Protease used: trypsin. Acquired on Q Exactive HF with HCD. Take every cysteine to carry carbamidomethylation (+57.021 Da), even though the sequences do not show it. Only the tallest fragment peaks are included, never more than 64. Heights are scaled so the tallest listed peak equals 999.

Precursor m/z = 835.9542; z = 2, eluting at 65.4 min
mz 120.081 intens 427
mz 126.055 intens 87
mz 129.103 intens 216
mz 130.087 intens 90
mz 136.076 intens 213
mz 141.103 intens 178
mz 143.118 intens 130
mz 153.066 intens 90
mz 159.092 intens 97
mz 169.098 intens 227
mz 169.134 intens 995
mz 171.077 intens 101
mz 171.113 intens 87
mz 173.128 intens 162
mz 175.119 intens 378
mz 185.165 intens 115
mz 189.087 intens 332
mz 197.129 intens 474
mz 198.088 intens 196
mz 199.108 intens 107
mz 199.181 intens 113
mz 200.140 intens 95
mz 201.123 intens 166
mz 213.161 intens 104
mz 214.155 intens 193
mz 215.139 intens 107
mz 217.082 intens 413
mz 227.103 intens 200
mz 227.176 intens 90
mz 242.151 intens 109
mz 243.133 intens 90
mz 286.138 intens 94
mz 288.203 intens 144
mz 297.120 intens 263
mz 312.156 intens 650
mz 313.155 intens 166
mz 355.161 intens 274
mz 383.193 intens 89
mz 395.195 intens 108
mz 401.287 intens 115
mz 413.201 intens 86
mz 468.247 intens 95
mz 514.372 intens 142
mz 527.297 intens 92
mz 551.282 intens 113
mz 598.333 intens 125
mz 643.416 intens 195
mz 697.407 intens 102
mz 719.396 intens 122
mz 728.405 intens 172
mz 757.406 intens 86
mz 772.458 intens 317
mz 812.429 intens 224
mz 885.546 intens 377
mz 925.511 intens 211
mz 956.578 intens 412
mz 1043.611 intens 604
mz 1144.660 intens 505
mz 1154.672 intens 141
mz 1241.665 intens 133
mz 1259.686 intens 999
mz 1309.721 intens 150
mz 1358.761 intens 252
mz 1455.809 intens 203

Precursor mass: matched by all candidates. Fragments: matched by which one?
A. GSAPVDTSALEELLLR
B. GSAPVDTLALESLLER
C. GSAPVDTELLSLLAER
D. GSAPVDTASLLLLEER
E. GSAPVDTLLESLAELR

GSAPVDTSALEELLLR (A). Ion types: b and y; matched: 15 for A, 10 for B, 8 for C, 10 for D and 9 for E.

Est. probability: 99%
Peak annotations:
* 175.119 = y1
* 198.088 = b3-H2O
* 288.203 = y2
* 312.156 = int PVD
* 313.155 = b4
* 383.193 = int APVD
* 401.287 = y3
* 413.201 = int PVDT
* 514.372 = y4
* 643.416 = y5
* 719.396 = y13-H2O²⁺
* 728.405 = y13²⁺
* 772.458 = y6
* 885.546 = y7
* 956.578 = y8
* 1043.611 = y9
* 1144.660 = y10
* 1259.686 = y11
* 1358.761 = y12
* 1455.809 = y13
Likely co-fragmented peptide: SEEPAPEQLTIGDLVIDVAGHSVK, 3+, precursor 835.44. Ions: b2 217.082, y5 527.297, y6 598.333, y8 812.429, y9 925.511, y13 1309.721